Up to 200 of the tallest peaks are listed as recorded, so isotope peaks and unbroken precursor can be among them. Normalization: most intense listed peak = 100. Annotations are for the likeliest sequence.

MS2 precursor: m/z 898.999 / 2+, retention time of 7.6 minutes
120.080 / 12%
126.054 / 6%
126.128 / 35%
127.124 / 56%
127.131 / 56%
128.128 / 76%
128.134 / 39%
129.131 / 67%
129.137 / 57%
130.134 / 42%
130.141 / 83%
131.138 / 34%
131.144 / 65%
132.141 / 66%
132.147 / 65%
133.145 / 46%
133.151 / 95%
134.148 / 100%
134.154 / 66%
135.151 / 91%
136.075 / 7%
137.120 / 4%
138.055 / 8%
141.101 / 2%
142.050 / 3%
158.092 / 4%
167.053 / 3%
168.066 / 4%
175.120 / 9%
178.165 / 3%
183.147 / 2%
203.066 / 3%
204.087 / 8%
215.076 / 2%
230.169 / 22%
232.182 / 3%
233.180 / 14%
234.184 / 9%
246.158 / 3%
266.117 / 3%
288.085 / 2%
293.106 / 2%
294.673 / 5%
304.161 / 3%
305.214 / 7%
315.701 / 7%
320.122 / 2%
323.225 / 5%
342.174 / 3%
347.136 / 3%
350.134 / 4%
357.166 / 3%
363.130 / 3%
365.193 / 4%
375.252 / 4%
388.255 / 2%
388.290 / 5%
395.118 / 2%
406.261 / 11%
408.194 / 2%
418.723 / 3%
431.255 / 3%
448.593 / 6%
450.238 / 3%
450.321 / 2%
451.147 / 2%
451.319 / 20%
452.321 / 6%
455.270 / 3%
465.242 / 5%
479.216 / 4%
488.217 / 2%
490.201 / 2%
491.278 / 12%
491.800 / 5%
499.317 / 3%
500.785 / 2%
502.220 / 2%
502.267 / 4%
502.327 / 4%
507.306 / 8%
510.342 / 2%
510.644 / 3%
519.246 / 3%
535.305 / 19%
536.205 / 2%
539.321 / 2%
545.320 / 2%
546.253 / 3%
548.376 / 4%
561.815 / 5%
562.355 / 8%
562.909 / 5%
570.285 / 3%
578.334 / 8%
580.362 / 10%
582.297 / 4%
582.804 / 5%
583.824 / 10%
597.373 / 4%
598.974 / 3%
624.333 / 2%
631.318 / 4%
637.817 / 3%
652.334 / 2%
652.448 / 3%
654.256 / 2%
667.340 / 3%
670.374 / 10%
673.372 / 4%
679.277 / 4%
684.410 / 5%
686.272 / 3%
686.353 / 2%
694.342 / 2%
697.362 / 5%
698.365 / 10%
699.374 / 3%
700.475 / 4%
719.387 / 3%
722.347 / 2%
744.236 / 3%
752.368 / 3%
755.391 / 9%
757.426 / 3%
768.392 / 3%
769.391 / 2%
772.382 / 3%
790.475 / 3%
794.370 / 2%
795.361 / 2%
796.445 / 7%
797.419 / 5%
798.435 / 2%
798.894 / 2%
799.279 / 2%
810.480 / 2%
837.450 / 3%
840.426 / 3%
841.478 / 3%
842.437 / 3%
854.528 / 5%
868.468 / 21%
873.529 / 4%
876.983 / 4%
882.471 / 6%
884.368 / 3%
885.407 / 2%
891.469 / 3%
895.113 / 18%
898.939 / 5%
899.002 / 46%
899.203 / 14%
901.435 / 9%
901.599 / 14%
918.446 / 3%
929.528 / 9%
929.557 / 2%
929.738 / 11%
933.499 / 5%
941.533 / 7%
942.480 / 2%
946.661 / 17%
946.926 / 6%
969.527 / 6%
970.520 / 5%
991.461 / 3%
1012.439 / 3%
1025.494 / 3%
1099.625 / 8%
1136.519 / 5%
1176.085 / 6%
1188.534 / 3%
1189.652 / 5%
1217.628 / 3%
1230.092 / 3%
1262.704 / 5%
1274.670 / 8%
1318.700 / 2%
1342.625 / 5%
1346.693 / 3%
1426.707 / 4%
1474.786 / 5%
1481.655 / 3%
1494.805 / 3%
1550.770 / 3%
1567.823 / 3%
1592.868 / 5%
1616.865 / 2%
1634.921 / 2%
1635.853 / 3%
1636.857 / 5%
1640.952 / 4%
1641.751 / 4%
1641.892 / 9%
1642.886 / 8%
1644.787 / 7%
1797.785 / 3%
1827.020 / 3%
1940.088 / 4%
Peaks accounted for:
451.319  y1
580.362  y2
929.528  y5
1099.625  y7
1262.704  y8
406.261  b1
535.305  b2
698.365  b3
755.391  b4
868.468  b5
969.527  b6
1217.628  b8
1346.693  b9
562.355  y2-H2O
810.480  y4-H2O
507.306  a2
670.374  a3
899.002  precursor^2
350.134  int. EYG
479.216  int. TFTE
120.080  F immonium
136.075  Y immonium
305.214  whole tag
126.128  tag reporter
127.124  tag reporter
127.131  tag reporter
128.128  tag reporter
128.134  tag reporter
129.131  tag reporter
129.137  tag reporter
130.134  tag reporter
130.141  tag reporter
131.138  tag reporter
131.144  tag reporter
132.141  tag reporter
132.147  tag reporter
133.145  tag reporter
133.151  tag reporter
134.148  tag reporter
134.154  tag reporter
135.151  tag reporter
452.321  y1+i
699.374  b3+i
Likeliest peptide: [+304.2071]-TEYGLTFTEK[+304.2071]
Estimated confidence: 99%
Modifications: a TMTpro tag on the N-terminus and a TMTpro tag on K10
Calculated monoisotopic mass: 1795.9853 Da
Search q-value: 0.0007
Protein match: Non-selective voltage-gated ion channel VDAC1 (VDAC1, P21796)
Species: Homo sapiens
Observed mass: 1795.983 Da
Peptide ends: one end was not made by the enzyme

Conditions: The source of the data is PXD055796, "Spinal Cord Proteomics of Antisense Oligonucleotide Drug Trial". The biological material was derived from Homo sapiens. Recorded for this sample: run type: fraction series; material: spinal cord tissue; extract: high-pH reversed-phase peptide fraction; fraction: 86. Protease: trypsin. Spectra were acquired by HCD fragmentation; the instrument was Orbitrap Astral.